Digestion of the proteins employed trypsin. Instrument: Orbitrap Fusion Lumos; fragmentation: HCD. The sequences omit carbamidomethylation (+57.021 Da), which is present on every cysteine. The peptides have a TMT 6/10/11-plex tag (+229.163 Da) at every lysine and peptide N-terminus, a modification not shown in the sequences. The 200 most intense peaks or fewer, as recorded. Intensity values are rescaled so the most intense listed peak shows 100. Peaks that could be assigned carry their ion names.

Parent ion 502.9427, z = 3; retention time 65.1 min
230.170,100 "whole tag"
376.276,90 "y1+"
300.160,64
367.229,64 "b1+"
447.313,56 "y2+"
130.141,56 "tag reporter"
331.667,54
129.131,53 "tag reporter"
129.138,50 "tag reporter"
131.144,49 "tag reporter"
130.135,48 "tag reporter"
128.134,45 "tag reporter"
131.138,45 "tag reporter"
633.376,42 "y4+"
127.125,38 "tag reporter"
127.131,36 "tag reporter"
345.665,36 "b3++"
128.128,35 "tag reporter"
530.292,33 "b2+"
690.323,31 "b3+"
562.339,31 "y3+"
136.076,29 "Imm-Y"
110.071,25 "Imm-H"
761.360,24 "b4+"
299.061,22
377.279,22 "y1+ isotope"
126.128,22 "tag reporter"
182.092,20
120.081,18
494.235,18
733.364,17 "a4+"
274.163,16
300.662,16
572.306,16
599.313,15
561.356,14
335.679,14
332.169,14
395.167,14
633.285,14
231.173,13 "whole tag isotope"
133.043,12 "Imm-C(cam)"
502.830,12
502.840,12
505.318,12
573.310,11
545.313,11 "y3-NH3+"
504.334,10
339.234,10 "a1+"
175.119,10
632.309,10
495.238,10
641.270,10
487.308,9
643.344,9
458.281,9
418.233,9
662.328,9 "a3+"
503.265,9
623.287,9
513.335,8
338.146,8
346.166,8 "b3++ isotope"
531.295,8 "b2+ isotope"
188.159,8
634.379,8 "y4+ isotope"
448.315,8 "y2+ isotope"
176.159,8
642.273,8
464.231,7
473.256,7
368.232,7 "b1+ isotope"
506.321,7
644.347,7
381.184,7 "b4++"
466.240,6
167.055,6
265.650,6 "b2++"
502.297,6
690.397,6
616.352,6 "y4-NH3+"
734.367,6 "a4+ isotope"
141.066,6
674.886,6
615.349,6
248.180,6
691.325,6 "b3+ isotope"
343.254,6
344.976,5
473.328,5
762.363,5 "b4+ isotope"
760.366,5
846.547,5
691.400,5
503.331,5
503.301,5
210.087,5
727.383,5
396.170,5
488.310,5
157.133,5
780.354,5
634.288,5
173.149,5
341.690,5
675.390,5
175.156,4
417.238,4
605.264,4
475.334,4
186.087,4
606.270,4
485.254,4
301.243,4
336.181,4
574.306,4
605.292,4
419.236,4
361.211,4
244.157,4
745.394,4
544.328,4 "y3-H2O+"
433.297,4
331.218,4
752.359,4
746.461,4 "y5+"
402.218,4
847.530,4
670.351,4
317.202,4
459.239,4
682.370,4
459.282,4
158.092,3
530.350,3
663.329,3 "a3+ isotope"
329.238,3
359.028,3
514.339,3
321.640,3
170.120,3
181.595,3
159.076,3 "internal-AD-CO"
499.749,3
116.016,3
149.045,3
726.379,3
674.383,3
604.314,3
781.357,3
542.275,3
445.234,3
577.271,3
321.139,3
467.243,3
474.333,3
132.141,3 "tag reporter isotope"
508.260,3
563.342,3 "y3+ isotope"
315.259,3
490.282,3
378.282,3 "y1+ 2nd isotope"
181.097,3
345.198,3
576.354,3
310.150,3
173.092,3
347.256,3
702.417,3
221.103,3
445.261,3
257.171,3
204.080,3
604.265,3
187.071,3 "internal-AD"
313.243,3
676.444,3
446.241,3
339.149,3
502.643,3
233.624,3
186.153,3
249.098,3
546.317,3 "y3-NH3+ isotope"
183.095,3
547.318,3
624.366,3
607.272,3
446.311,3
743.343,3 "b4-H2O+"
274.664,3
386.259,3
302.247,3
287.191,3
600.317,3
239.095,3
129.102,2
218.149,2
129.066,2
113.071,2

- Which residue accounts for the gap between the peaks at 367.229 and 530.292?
  Delta = 163.063; match: tyrosine (Y) (residue mass 163.063).

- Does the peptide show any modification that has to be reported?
  No, none to report.

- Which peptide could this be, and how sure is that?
  1. HYCAIADAK (secure)

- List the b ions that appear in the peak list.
  b1, b2, b3 and b4.

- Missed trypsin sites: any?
  No.

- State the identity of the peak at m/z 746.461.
  m/z 746.461 is y5+: the last 5 residues (IADAK), charge 1+.

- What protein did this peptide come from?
  1-phosphatidylinositol 4,5-bisphosphate phosphodiesterase gamma (PLCG2, A0A8D1E3N6), residues 494 to 502 (shared; other genes: 3).